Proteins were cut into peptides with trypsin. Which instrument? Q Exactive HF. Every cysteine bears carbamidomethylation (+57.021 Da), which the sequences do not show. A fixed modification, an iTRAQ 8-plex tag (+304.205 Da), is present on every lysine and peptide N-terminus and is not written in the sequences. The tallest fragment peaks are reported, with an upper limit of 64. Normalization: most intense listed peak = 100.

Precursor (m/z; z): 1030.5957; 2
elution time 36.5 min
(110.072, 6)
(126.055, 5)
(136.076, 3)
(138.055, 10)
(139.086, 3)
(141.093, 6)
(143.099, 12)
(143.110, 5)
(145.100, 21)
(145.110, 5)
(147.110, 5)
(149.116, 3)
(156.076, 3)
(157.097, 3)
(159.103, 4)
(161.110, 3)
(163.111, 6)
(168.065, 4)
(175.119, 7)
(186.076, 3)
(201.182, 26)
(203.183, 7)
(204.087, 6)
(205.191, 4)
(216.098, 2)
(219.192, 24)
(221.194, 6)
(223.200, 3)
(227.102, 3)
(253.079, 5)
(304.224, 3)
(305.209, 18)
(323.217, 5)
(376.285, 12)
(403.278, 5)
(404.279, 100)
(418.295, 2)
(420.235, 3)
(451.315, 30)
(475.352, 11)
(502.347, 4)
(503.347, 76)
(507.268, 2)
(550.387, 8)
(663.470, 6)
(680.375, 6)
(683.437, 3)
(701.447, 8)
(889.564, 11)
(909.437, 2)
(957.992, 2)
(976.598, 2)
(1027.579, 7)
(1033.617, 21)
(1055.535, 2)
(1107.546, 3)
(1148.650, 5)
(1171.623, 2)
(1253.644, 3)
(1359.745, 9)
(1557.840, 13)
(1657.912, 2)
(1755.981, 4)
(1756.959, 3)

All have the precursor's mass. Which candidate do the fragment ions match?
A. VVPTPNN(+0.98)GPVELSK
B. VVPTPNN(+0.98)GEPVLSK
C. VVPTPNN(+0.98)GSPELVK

(C)
The b and y ion matches total 11 for A, 11 for B and 15 for C.

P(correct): 99%
Marked peaks:
mz,ion
451.315,y1
550.387,y2
663.470,y3
889.564,y5
976.598,y6
1033.617,y7
1148.650,y8
1359.745,y10
680.375,y10²⁺
1557.840,y12
404.279,b1
503.347,b2
701.447,b4
1027.579,b7
1171.623,b9
683.437,b4-H2O
376.285,a1
475.352,a2
227.102,int. PE